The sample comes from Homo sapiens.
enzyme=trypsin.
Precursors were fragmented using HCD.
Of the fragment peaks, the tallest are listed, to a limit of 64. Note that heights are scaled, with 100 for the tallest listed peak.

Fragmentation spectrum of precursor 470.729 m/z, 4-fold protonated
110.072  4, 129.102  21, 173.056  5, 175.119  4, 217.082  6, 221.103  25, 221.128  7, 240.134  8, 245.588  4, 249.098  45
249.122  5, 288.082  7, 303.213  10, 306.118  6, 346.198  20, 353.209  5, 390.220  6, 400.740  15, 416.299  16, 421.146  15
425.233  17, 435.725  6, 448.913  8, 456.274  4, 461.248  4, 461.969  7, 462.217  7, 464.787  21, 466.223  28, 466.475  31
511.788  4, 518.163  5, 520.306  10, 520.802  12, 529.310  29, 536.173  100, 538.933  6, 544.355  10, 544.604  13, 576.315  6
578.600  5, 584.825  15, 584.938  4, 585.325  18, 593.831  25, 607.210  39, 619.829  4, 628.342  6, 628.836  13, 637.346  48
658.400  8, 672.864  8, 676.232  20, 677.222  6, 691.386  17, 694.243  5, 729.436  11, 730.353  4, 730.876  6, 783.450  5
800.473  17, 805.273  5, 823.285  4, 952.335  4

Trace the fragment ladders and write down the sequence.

A neutral mass of 1878.887 Da follows from the precursor at m/z 470.729 with charge 4+.

y series, read from the C-terminus, starting from water plus a proton (19.018):
y2 303.213: +284.195 = a gap, perhaps K + R
y3 416.299: +113.086 = L/I
y4 544.355: +128.056 = Q
y5 658.400: +114.045 = N
y6 729.436: +71.036 = A
y7 800.473: +71.037 = A
MH+ - last y ion: 1079.42 = a stretch that the mass alone does not identify

Reading the b ions from the N-terminus, with a proton (1.007) as the start:
b2 249.098: +248.091 = a gap, perhaps M(+15.99) + T
b3 306.118: +57.020 = G
b4 421.146: +115.028 = D
b5 536.173: +115.027 = D
b6 607.210: +71.037 = A
b7 694.243: +87.033 = S
b8 823.285: +129.042 = E
b9 952.335: +129.050 = E

From b 952.335, y 800.473 and the neutral mass: 128.09 = K

Reading, N- to C-terminus: (248.091 Da)GDDASEEKAANQL(284.195 Da) (unresolved stretches are given as masses). Any L could be I.

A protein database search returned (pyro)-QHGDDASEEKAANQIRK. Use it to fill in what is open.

The gap of 248.091 is (pyro)-QH, calculated 248.091.
The gap of 284.195 is RK, calculated 284.196.
Whole peptide: calculated 1878.882 Da, measured 1878.887.

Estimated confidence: 99%
Annotated peaks:
| m/z | ion |
|---|---|
| 110.072 | imm(H) |
| 129.102 | y1-H2O |
| 173.056 | internal GD |
| 217.082 | internal SE |
| 221.103 | a2 |
| 249.098 | b2 |
| 288.082 | internal GDD |
| 303.213 | y2 |
| 306.118 | b3 |
| 353.209 | y9(3+) |
| 400.740 | y7(2+) |
| 416.299 | y3 |
| 421.146 | b4 |
| 425.233 | y11(3+) |
| 448.913 | y12(3+) |
| 456.274 | y8-NH3(2+) |
| 464.787 | y8(2+) |
| 466.223 | prec-H2O(4+) |
| 466.475 | prec-NH3(4+) |
| 518.163 | b5-H2O |
| 520.306 | y9-H2O(2+) |
| 529.310 | y9(2+) |
| 536.173 | b5 |
| 544.355 | y4 |
| 544.604 | y15(3+) |
| 578.600 | b16(3+) |
| 584.825 | y10-H2O(2+) |
| 585.325 | y10-H2O(2+) isotope |
| 593.831 | y10(2+) |
| 607.210 | b6 |
| 628.342 | y11-H2O(2+) |
| 628.836 | y11-NH3(2+) |
| 637.346 | y11(2+) |
| 658.400 | y5 |
| 672.864 | y12(2+) |
| 676.232 | b7-H2O |
| 677.222 | b7-NH3 |
| 694.243 | b7 |
| 729.436 | y6 |
| 783.450 | y7-NH3 |
| 800.473 | y7 |
| 805.273 | b8-H2O |
| 823.285 | b8 |
| 952.335 | b9 |